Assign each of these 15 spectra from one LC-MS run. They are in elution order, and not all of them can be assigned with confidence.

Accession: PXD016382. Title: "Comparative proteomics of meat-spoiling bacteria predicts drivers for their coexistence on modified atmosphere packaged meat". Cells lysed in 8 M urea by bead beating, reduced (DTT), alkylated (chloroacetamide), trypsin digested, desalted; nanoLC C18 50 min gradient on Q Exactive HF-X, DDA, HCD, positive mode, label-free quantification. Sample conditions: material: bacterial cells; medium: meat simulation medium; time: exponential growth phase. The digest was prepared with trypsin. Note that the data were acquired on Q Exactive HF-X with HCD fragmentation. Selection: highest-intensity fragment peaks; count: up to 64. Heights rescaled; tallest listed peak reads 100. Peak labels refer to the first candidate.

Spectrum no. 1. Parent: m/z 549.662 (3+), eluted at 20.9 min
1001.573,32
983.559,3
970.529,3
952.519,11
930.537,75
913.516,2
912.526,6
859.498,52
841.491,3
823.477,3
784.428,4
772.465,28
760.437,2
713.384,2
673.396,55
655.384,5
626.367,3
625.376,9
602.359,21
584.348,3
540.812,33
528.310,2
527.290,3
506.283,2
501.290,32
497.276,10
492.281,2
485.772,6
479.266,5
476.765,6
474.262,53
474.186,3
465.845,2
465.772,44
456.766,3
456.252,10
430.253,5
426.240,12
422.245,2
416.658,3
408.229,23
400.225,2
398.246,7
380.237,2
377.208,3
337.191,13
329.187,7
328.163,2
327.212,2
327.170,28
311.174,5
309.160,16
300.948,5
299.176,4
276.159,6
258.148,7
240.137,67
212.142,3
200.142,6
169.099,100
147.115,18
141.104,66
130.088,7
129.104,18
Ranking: no peptide assigned

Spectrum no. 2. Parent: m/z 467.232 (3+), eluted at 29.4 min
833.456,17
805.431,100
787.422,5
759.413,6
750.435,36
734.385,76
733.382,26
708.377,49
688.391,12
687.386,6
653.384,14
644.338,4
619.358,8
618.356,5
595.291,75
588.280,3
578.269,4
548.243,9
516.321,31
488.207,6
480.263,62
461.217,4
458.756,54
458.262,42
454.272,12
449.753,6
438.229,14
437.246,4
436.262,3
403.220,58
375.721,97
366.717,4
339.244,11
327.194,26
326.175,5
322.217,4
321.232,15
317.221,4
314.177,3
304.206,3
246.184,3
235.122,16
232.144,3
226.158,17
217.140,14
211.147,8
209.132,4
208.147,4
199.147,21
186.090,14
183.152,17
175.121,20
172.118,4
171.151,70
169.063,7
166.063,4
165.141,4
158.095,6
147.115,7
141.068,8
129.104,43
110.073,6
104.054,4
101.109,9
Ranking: none found

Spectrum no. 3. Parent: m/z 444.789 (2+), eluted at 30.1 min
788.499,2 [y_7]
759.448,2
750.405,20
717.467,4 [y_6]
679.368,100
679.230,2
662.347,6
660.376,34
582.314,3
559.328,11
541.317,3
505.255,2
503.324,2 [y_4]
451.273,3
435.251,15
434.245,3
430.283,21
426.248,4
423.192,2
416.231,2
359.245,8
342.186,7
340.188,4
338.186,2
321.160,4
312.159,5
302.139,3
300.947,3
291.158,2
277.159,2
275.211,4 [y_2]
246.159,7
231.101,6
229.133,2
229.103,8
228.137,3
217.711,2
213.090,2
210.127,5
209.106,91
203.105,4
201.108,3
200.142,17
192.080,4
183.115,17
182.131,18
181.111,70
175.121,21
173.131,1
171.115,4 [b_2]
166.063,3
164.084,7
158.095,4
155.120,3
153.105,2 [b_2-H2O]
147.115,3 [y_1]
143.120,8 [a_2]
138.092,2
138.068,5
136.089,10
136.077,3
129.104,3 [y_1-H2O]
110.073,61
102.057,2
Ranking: {"VATLLDKK via the M+1 peak": 0.60}

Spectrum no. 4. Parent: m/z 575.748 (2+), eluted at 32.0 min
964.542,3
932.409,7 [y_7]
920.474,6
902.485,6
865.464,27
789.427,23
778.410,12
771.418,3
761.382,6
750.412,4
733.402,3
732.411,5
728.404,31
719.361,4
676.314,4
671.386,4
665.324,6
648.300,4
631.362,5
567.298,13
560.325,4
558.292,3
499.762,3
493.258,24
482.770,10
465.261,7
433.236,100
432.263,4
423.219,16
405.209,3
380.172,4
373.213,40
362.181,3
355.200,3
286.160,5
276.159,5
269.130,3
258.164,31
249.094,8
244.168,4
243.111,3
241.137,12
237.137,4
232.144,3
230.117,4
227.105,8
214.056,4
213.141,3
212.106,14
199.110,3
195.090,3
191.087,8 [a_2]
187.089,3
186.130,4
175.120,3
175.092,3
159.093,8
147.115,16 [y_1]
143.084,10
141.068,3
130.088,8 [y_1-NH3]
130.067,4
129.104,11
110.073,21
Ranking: {"SMDEYNTYK": 0.30}

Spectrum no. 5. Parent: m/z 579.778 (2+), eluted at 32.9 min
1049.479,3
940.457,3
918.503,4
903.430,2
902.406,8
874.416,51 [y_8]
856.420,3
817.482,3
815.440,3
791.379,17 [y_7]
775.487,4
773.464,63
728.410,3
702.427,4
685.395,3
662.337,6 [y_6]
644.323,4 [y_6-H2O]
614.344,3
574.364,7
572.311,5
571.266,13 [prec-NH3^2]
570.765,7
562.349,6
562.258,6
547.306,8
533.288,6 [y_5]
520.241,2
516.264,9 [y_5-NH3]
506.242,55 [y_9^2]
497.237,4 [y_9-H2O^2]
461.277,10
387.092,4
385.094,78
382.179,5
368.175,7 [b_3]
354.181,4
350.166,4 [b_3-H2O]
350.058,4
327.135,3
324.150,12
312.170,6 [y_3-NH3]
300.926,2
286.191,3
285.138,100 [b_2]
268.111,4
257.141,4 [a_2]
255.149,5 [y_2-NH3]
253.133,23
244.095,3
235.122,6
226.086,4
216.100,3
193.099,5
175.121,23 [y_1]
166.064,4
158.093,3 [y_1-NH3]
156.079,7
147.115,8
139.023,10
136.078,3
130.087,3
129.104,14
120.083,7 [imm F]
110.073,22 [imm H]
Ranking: {"FHT[Dehydrated]EEGFGPR": 0.90}
Calculated monoisotopic mass: 1157.5254 Da | Stretches of unproven order: G6-P9

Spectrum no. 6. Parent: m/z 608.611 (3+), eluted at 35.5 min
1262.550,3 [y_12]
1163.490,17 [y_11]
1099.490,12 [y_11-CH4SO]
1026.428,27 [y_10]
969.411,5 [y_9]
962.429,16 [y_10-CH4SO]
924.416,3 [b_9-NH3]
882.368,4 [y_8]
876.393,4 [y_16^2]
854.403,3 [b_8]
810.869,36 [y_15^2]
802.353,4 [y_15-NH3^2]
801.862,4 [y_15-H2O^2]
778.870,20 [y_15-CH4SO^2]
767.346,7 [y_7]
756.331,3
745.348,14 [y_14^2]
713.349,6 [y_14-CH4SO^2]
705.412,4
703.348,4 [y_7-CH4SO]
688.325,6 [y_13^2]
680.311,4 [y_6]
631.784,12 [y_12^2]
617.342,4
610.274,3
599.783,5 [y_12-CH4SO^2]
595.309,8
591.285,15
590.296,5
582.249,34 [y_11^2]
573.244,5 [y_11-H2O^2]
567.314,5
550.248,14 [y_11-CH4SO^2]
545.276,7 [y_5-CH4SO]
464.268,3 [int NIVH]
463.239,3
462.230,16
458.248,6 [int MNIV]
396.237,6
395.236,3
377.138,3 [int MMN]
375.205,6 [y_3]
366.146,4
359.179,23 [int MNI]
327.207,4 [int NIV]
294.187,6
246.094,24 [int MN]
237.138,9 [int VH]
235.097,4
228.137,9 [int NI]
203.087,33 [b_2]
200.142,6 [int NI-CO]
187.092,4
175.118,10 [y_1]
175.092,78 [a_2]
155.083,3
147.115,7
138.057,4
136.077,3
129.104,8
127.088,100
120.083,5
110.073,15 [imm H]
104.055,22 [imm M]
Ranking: {"AMMNIVHGSDSAM[Oxidation]SAER via the M+1 peak": 0.99}
Calculated monoisotopic mass: 1821.7808 Da | Stretches of unproven order: A12-S14, A15-E16

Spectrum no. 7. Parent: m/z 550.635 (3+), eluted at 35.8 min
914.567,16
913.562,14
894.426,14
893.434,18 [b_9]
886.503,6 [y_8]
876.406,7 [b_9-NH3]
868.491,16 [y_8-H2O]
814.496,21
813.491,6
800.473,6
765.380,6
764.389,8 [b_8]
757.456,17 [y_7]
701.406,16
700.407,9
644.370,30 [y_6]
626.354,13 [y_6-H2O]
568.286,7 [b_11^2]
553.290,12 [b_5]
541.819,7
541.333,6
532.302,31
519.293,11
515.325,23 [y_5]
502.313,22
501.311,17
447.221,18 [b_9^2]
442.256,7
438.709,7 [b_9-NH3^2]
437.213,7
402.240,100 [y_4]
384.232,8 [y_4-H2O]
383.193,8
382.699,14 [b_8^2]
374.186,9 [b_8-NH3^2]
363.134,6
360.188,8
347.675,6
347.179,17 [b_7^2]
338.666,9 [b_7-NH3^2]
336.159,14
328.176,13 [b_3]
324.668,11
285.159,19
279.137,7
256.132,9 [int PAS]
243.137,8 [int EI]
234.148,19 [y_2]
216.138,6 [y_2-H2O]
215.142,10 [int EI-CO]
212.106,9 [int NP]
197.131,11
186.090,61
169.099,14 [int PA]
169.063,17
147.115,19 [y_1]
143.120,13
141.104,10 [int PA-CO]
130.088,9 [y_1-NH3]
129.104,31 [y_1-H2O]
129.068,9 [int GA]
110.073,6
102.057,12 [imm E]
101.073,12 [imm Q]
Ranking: {"GRNPQT[Dehydrated]GAEIEIPASK": 0.85}
Calculated monoisotopic mass: 1648.8533 Da | Stretches of unproven order: G1-N3, P4-Q5, T6-G7, P13-A14

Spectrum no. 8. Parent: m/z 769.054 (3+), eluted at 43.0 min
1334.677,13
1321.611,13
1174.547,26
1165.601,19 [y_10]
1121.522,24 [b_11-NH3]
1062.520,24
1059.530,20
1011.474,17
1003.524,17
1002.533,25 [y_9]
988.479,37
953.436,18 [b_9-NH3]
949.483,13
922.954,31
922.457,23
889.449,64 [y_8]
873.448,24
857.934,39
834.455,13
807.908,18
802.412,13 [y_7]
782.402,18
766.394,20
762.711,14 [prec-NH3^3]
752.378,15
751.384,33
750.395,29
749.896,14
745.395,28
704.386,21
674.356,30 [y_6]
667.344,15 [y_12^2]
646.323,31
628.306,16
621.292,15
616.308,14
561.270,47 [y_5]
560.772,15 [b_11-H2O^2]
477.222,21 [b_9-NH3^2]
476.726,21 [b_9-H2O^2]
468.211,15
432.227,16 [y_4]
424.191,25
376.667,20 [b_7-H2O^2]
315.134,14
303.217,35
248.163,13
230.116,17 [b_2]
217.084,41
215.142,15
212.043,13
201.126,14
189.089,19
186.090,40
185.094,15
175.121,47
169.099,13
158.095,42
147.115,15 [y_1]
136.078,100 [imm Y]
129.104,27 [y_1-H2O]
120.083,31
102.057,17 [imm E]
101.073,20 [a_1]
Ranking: {"QTAM[Oxidation]QGHISPAYLSQIENGNK via the M+2 peak": 0.95}
Calculated monoisotopic mass: 2302.1012 Da | Stretches of unproven order: Q1-T2, A3-S9, P10-A11, N18-N20

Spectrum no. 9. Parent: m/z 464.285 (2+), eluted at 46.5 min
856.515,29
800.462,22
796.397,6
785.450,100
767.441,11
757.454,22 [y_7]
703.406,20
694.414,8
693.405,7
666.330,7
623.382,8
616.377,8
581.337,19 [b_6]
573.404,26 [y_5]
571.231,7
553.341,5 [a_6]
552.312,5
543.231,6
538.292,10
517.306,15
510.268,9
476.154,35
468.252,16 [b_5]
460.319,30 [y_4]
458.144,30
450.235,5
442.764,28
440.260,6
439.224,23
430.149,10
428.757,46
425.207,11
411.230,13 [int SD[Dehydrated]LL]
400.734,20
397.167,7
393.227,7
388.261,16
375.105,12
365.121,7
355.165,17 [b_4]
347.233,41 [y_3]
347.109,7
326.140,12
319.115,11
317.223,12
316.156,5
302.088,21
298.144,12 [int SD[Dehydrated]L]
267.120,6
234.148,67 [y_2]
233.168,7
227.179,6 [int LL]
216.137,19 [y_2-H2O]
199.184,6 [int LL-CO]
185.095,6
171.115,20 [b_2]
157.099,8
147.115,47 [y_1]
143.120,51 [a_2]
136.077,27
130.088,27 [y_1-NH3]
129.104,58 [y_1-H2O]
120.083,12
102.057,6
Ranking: {"AVSD[Dehydrated]LLLSK": 0.55, "AVS[Dehydrated]DLLLSK": 0.30}
The fragments leave the site open.

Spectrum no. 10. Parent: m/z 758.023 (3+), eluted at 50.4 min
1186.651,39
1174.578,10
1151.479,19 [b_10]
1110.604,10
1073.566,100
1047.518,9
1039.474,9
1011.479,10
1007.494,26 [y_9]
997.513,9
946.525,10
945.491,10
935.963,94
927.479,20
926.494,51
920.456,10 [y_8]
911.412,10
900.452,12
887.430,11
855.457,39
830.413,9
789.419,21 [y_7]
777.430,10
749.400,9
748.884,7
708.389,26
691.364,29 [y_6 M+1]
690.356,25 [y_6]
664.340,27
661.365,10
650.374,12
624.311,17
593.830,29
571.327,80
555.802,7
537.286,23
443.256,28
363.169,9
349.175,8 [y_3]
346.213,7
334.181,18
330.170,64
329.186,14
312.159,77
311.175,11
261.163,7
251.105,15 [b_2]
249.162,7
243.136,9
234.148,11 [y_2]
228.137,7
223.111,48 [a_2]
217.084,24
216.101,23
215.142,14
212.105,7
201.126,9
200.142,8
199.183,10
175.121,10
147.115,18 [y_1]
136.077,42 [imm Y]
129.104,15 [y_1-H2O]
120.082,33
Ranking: {"SYYIGDHEDAISMVNNLDSK via the M+1 peak": 0.90}
Calculated monoisotopic mass: 2270.0161 Da | Stretches of unproven order: S1-Y2, Y3-A10, N15-L17

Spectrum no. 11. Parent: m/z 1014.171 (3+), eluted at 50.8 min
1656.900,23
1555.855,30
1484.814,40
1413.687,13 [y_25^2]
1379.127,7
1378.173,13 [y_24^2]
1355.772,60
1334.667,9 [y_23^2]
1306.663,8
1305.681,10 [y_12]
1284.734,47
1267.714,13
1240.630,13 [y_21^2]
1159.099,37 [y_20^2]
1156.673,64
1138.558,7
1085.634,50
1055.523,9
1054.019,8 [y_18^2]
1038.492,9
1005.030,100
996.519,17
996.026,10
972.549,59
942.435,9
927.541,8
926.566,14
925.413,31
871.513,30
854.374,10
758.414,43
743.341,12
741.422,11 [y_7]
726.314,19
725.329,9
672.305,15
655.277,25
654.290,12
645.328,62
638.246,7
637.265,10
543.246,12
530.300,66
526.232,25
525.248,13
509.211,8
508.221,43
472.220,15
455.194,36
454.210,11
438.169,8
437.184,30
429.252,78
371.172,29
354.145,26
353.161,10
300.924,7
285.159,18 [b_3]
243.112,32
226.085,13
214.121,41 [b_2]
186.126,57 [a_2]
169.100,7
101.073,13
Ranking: {"NVASGMYPIWSYEHVYTN[Deamidated]GKPTPEVAK via the M+1 peak": 0.40}

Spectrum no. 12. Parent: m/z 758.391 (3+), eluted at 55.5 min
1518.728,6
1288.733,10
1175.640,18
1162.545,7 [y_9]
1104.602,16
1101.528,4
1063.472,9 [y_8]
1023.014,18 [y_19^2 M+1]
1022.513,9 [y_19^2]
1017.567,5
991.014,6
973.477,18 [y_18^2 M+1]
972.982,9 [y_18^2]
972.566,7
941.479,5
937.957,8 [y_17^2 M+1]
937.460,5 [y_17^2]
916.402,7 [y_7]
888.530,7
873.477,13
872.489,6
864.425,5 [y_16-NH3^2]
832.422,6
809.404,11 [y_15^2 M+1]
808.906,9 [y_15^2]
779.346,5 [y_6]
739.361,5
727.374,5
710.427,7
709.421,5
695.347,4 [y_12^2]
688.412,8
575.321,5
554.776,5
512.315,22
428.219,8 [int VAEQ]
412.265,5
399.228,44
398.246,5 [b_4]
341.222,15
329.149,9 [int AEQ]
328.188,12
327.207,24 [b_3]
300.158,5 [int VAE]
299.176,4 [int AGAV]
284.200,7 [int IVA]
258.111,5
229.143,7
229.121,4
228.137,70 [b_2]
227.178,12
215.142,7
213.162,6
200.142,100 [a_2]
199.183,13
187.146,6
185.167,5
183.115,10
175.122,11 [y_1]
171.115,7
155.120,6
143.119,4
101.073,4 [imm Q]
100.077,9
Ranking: {"NIVAEQVGAGAVVFHDLM[Oxidation]NDR via the M+2 peak": 0.90}
Calculated monoisotopic mass: 2270.1114 Da | Stretches of unproven order: N1-I2, E5-Q6, V7-A9, G10-V12, D16-D20

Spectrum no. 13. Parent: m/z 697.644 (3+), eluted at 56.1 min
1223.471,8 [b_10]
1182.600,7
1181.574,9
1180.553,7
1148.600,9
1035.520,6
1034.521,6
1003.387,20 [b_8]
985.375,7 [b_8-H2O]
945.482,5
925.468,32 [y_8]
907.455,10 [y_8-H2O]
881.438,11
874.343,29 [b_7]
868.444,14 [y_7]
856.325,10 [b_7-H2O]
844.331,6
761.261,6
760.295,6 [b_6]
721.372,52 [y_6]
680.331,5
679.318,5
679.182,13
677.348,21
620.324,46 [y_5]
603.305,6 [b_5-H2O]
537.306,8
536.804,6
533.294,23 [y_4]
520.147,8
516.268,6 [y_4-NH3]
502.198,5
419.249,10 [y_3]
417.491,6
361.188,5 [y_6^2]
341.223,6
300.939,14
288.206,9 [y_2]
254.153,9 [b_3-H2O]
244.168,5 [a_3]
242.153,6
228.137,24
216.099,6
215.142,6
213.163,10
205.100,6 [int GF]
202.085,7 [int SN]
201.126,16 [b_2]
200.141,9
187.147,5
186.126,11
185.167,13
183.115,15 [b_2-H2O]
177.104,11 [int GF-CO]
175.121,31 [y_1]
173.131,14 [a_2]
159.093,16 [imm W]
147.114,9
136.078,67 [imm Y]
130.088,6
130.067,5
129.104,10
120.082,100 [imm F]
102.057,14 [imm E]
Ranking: {"ISAWYDNEYGFTSNMIR and an aluminium ion in place of three protons (+23.958 Da), position not fixed by the fragments": 0.90}

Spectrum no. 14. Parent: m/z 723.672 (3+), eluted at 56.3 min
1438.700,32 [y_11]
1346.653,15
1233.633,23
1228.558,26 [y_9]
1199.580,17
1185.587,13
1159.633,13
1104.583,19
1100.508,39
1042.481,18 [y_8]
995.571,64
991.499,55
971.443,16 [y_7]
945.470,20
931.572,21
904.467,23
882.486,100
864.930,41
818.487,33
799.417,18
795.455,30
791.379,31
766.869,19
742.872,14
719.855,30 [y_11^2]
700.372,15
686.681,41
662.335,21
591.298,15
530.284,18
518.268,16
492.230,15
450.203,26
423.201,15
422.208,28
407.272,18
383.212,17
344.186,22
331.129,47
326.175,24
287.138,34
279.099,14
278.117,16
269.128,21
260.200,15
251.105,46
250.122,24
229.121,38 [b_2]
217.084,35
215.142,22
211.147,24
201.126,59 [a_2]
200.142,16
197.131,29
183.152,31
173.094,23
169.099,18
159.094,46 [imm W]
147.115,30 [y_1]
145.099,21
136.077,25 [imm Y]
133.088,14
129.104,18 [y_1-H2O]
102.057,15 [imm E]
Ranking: {"VEDNSWPIWAYEHMYTK": 0.90}
Calculated monoisotopic mass: 2167.9673 Da | Stretches of unproven order: V1-E2, D3-W6, P7-I8, Y11-T16

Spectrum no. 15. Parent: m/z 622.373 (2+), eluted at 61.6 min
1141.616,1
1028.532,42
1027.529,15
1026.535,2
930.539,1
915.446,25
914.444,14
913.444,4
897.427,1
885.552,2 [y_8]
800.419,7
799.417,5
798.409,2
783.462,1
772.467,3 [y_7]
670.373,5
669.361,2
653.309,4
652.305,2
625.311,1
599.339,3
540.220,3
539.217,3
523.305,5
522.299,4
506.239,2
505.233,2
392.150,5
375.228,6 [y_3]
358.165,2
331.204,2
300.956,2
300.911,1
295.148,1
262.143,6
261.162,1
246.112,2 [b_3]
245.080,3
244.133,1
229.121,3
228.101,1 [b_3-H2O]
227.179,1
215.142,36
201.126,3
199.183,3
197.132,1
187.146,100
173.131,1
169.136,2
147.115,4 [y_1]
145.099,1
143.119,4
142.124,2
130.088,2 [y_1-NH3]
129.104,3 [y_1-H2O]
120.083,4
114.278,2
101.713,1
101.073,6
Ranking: {"TSGLIGNLLN[Deamidated]IK": 0.35, "TSGLIGNLLIN[Deamidated]K": 0.05}
The peaks leave doubt about the order of one residue pair.